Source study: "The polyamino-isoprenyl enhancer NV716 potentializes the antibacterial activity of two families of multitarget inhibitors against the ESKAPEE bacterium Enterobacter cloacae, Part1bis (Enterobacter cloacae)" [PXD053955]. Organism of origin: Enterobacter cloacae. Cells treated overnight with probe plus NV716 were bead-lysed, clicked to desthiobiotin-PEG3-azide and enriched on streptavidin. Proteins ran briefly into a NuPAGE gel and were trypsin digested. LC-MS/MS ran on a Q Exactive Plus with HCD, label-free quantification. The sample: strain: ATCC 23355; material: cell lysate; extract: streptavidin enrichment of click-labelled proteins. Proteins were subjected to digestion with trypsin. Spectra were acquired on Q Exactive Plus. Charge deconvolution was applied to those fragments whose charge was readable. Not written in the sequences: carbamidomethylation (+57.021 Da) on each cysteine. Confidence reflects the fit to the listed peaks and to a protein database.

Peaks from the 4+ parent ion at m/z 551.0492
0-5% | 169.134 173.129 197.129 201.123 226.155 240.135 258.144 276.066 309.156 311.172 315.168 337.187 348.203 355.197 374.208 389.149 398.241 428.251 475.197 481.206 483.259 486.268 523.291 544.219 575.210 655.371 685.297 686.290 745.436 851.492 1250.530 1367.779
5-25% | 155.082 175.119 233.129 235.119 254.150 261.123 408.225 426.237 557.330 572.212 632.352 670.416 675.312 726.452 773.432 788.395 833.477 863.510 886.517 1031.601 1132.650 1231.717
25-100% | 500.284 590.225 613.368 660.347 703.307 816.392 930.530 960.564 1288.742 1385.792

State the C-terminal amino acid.
R = arginine.

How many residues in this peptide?
A total of 20 residues.

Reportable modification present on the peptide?
No, none.

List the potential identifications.
KGECDLIPGVTAPHIIPVER
Estimated confidence: near certain

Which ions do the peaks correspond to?
155.082 (int PG); 169.134 (int PV-28); 173.129 (int VT-28); 175.119 (y1); 197.129 (int PV); 201.123 (int VT); 235.119 (int PH); 240.135 (int GVT-18); 254.150 (int PGV); 258.144 (int GVT); 276.066 (int CD); 315.168 (b3); 348.203 (int PHI); 355.197 (int PGVT); 389.149 (int CDL); 426.237 (int PGVTA); 475.197 (b4); 483.259 (y4-17); 500.284 (y4); 523.291 (int PGVTAP); 572.212 (b5-18); 590.225 (b5); 613.368 (y5); 675.312 (a6); 685.297 (b6-18); 703.307 (b6); 726.452 (y6); 788.395 (a7); 816.392 (b7); 863.510 (y7); 960.564 (y8); 1031.601 (y9); 1132.650 (y10); 1231.717 (y11); 1288.742 (y12); 1367.779 (y13-18); 1385.792 (y13)